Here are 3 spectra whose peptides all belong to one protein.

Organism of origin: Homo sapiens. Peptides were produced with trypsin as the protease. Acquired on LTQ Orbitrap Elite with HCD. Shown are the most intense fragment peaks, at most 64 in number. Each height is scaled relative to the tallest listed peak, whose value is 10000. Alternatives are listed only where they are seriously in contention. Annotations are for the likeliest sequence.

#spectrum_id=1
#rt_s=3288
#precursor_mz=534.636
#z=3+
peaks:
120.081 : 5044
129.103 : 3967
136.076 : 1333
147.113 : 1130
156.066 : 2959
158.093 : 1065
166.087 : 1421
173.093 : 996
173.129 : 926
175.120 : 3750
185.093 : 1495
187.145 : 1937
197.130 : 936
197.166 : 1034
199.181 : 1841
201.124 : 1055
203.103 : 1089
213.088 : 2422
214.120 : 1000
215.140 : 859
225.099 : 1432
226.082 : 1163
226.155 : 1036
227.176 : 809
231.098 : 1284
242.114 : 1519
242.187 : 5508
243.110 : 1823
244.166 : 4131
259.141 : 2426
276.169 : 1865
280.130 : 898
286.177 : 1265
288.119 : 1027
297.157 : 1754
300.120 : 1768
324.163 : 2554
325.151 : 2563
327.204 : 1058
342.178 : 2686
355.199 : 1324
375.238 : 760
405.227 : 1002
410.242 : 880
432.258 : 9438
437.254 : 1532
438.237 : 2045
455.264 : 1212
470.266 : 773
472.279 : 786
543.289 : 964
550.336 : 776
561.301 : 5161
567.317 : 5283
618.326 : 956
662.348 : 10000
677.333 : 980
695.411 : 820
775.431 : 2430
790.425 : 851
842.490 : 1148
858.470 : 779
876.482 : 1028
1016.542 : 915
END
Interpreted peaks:
y1 +R: 175.12
y2 +T: 276.17
y3 +V: 375.24
y4 +G: 432.26
y5 +E: 561.30
y6 +T: 662.35
y7 +L: 775.43
y8 +T: 876.48
b2 +QN: 243.11
b3 +V: 342.18
b4 +L: 455.26
y1-NH3: 158.09
y2-NH3: 259.14
y5-H2O: 543.29
y8-H2O: 858.47
y10-H2O: 1016.54
b2-H2O: 225.10
b2-NH3: 226.08
b3-NH3: 325.15
b4-H2O: 437.25
b4-NH3: 438.24
b5-H2O: 550.34
int AT: 173.09
int LS-CO: 173.13
int TL-CO: 187.15
int TL-H2O: 197.13
int LL-CO: 199.18
int LS: 201.12
int TE-CO: 203.10
int TE-H2O: 213.09
int NV: 214.12
int TL: 215.14
int LL: 227.18
int TE: 231.10
int ATL: 286.18
int TEG: 288.12
int NVL: 327.20
Sequences that fit: {"QNVLLSATLTEGVTR": "99%"}

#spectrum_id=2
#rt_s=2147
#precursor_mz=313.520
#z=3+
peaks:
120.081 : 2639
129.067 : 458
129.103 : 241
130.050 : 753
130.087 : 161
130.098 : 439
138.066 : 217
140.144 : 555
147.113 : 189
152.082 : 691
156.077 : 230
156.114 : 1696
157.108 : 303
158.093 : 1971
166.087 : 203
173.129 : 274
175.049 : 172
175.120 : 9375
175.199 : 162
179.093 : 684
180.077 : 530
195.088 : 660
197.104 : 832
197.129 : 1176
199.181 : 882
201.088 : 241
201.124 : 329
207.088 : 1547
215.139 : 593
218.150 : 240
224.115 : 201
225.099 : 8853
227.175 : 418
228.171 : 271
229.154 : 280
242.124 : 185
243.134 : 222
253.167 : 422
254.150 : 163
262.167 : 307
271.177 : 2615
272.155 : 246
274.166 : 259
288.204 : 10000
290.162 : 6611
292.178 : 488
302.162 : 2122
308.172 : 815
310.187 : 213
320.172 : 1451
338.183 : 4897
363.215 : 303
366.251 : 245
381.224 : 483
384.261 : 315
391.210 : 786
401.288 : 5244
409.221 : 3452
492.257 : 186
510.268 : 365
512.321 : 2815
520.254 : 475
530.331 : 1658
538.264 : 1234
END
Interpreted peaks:
y1 +R: 175.12
y2 +L: 288.20
y3 +I: 401.29
y4 +E: 530.33
b2 +HS: 225.10
b3 +L: 338.18
b4 +A: 409.22
b5 +E: 538.26
y1-H2O: 157.11
y1-NH3: 158.09
y2-NH3: 271.18
y3-NH3: 384.26
y4-H2O: 512.32
b2-H2O: 207.09
b3-H2O: 320.17
b4-H2O: 391.21
b5-H2O: 520.25
a2: 197.10
a3: 310.19
a4: 381.22
a5: 510.27
int SL-CO: 173.13
int IL-CO: 199.18
int AE: 201.09
int SL: 201.12
int EI-CO: 215.14
int IL: 227.18
int EI: 243.13
Sequences that fit: {"HSLAEILR": "99%"}

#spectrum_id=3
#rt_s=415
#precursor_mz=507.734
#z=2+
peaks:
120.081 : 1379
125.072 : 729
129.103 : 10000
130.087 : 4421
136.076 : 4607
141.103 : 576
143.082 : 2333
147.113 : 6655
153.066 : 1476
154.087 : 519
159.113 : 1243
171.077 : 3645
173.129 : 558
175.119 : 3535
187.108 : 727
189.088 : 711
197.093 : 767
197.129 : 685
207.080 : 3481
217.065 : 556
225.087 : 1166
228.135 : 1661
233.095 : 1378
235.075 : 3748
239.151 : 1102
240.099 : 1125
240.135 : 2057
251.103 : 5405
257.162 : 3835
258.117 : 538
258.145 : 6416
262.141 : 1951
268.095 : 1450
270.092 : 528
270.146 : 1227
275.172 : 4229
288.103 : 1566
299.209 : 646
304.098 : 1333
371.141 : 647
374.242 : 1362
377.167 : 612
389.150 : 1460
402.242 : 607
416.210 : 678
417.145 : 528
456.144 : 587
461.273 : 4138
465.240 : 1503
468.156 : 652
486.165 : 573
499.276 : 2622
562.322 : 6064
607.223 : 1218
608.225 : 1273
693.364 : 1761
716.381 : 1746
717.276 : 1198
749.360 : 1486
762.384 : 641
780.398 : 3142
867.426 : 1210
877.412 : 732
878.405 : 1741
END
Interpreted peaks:
y1 +K: 147.11
y2 +Q: 275.17
y3 +V: 374.24
y4 +S: 461.27
y5 +T: 562.32
y6 +M: 693.36
y7 +S: 780.40
y8 +S: 867.43
b2 +M[+15.9949]S: 235.08
y1-H2O: 129.10
y1-NH3: 130.09
y2-H2O: 257.16
y2-NH3: 258.15
y7-H2O: 762.38
b2-CH4SO: 171.08
b2-H2O: 217.07
b3-H2O: 304.10
b4-CH4SO: 389.15
a2: 207.08
Sequences that fit: {"M[+15.9949]SSMTSVQK": "99%"}

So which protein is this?
ATP-dependent DNA helicase DDX31 (DDX31, Q9H8H2).

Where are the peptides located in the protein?
MSSMTSVQK (251-259), QNVLLSATLTEGVTR (417-431), HSLAEILR (781-788).

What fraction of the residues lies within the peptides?
They account for 32 of the protein's 851 residues (4%).